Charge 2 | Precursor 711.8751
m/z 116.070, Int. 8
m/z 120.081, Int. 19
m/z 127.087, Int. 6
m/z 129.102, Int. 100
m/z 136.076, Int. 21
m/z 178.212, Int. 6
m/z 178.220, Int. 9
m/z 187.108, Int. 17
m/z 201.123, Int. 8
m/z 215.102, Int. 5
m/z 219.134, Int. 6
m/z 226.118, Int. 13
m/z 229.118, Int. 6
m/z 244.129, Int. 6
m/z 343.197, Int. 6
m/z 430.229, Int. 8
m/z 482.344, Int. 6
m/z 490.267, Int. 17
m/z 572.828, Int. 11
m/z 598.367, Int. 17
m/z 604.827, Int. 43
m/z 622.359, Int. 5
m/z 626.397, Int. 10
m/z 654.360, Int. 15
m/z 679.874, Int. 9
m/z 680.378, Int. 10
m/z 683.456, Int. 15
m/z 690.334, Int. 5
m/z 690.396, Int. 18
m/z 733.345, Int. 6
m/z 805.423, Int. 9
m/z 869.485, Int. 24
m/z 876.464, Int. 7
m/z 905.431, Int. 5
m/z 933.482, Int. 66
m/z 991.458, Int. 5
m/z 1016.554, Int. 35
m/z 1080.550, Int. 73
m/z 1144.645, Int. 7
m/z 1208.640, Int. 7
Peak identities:
y6 690.40
y7 +D 805.42
y8 +A 876.46
y9 +G 933.48
y10 +F 1080.55
y11 +K 1208.64
y11²⁺ 604.83
y12²⁺ +V 654.36
b2 +DV 215.10
b3 +K 343.20
b4 +F 490.27
b7 +GAD 733.35
y6-CH4SO 626.40
y9-CH4SO 869.49
y10-CH4SO 1016.55
y11-CH4SO 1144.65
y11-CH4SO²⁺ 572.83
y12-CH4SO²⁺ 622.36
a2 187.11
precursor-CH4SO²⁺ 679.87
Imm-F 120.08
precursor-CH4SO²⁺ isotope 680.38
Interpretation: DVKFGADARALM[Oxidation]L, 99%
Chemical formula: C62H103N17O19S
Calculated mass: 1421.7337 Da
Mass error: +1.4 ppm
Share of listed intensity explained: 63%
Bond coverage: 7 of 12
Protein match: 60 kDa heat shock protein, mitochondrial (HSPD1, P10809)
Residues: 29-41

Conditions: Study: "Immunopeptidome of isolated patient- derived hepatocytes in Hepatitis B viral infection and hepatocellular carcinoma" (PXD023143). This one is from Homo sapiens. The sample: extract: HLA-I bound peptides (immunoprecipitation). Data were acquired on peptides that had not been treated with a protease. Instrument: Orbitrap Fusion Lumos, HCD.